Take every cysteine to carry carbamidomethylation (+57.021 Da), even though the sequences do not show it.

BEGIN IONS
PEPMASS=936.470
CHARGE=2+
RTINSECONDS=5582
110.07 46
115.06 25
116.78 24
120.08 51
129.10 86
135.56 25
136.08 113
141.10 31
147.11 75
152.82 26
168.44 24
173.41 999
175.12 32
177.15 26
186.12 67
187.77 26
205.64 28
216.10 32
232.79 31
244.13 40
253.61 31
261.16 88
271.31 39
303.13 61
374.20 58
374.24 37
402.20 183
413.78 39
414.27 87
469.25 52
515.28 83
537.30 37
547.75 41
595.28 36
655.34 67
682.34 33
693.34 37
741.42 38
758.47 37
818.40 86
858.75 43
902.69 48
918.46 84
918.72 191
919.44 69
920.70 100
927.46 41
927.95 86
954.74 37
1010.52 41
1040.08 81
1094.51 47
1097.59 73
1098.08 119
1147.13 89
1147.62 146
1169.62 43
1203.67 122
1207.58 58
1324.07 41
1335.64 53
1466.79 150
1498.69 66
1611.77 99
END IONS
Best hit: RSIEEACFTLQYLNK [0.90]
PTMs: only the fixed ones | Molecular formula: C82H130N22O26S | Calculated monoisotopic mass: 1870.9247 Da | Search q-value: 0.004 | Taxon: Homo sapiens | Neutral mass: 1870.925 Da
Peak identities: imm(F) = 120.08; y1-H2O = 129.10; imm(Y) = 136.08; y1 = 147.11; y2-NH3 = 244.13; y2 = 261.16; y3 = 374.24; y4 = 537.30; b9^2 = 547.75; b10-H2O^2 = 595.28; precursor-H2O^2 = 927.46; precursor-NH3^2 = 927.95; b10 = 1207.58; b11 = 1335.64; b12 = 1498.69; b13 = 1611.77

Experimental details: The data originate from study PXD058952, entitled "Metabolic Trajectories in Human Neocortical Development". Sample species: Homo sapiens. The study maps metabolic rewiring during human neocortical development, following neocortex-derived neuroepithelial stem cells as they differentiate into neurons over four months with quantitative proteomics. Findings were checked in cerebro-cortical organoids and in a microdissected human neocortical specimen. Cleaved with trypsin. Instrument = Orbitrap Fusion; fragmentation = HCD.